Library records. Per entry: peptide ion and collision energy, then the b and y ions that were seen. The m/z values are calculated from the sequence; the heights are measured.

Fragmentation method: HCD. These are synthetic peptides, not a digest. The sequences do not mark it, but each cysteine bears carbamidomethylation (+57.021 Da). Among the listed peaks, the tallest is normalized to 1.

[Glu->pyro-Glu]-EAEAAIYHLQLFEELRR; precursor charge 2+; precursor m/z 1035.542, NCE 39
175.119(0.39) (y1)
183.076(0.06) (b2)
312.119(0.41) (b3)
331.220(0.01) (y2)
383.156(1.00) (b4)
444.304(0.06) (y3)
454.193(0.79) (b5)
567.277(0.21) (b6)
573.347(0.04) (y4)
602.346(0.02) (y9(2+))
670.875(0.08) (y10(2+))
702.389(0.02) (y5)
730.341(0.04) (b7)
752.407(0.07) (y11(2+))
808.949(0.03) (y12(2+))
844.468(0.02) (y13(2+))
849.458(0.02) (y6)
867.400(0.12) (b8)
879.986(0.04) (y14(2+))
944.507(0.01) (y15(2+))
962.542(0.03) (y7)
980.484(0.06) (b9)
1090.600(0.05) (y8)
1108.542(0.06) (b10)
1203.684(0.05) (y9)
1221.626(0.02) (b11)
1340.743(0.04) (y10)
1368.695(0.01) (b12)
1497.737(0.01) (b13)
1503.807(0.03) (y11)
1626.780(0.01) (b14)
1895.965(0.01) (b16)

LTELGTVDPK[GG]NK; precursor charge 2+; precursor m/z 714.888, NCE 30
147.113(0.14) (y1)
215.139(0.20) (b2)
261.156(0.08) (y2)
344.182(0.20) (b3)
457.266(0.06) (b4)
600.346(0.78) (y4)
615.335(0.05) (b6)
658.346(0.08) (y11(2+))
714.403(0.72) (b7)
715.373(1.00) (y5)
814.442(0.17) (y6)
829.430(0.06) (b8)
915.489(0.17) (y7)
972.511(0.75) (y8)
1085.595(0.21) (y9)
1214.638(0.07) (y10)

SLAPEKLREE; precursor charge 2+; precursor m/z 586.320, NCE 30
148.060(0.10) (y1)
201.123(0.42) (b2)
272.160(0.14) (b3)
433.204(0.02) (y3)
448.272(0.01) (b8(2+))
450.743(1.00) (y7(2+))
486.261(0.59) (y8(2+))
512.793(0.02) (b9(2+))
542.803(0.03) (y9(2+))
546.288(0.06) (y4)
674.383(0.10) (y5)
803.426(0.07) (y6)
900.479(0.57) (y7)
971.516(0.16) (y8)

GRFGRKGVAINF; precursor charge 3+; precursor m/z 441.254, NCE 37
166.086(0.52) (y1)
214.130(0.10) (b2)
280.129(0.05) (y2)
287.664(0.02) (b5(2+))
351.712(0.05) (b6(2+))
361.198(0.02) (b3)
380.222(0.08) (b7(2+))
429.756(0.29) (b8(2+))
465.275(1.00) (b9(2+))
481.283(0.01) (y9(2+))
521.817(0.25) (b10(2+))
574.321(0.06) (b5)
578.839(0.43) (b11(2+))
759.437(0.01) (b7)
858.506(0.01) (b8)
929.543(0.03) (b9)

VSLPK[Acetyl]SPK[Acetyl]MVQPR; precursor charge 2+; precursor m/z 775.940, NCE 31
175.119(0.02) (y1)
187.108(0.04) (b2)
272.172(0.09) (y2)
400.230(0.07) (y3)
449.252(0.07) (y7(2+))
492.768(0.02) (y8(2+))
499.299(0.04) (y4)
577.821(0.03) (y9(2+))
626.348(1.00) (y10(2+))
630.339(0.04) (y5)
682.890(0.10) (y11(2+))
800.445(0.02) (y6)
897.497(0.52) (y7)
984.530(0.56) (y8)
1154.635(0.10) (y9)
1251.688(0.46) (y10)

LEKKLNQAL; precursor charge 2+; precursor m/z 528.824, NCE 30
132.102(0.29) (y1)
203.139(0.41) (y2)
243.134(0.85) (b2)
407.761(0.76) (y7(2+))
427.758(0.18) (b7(2+))
445.241(0.09) (y4)
463.277(0.98) (b8(2+))
472.282(0.69) (y8(2+))
499.324(0.10) (b4)
686.420(0.41) (y6)
726.451(0.10) (b6)
814.515(1.00) (y7)
854.509(0.27) (b7)
925.547(0.16) (b8)
943.557(0.26) (y8)

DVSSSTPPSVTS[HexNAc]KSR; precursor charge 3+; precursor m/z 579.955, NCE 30
215.103(0.35) (b2)
302.135(0.06) (b3)
532.783(0.04) (y8(2+))
581.309(1.00) (y9(2+))
631.833(0.09) (y10(2+))
675.349(0.05) (y11(2+))
718.865(0.06) (y12(2+))
762.381(0.22) (y13(2+))
781.405(0.03) (y5)
880.473(0.01) (y6)
967.505(0.02) (y7)
1064.558(0.13) (y8)
1161.611(0.22) (y9)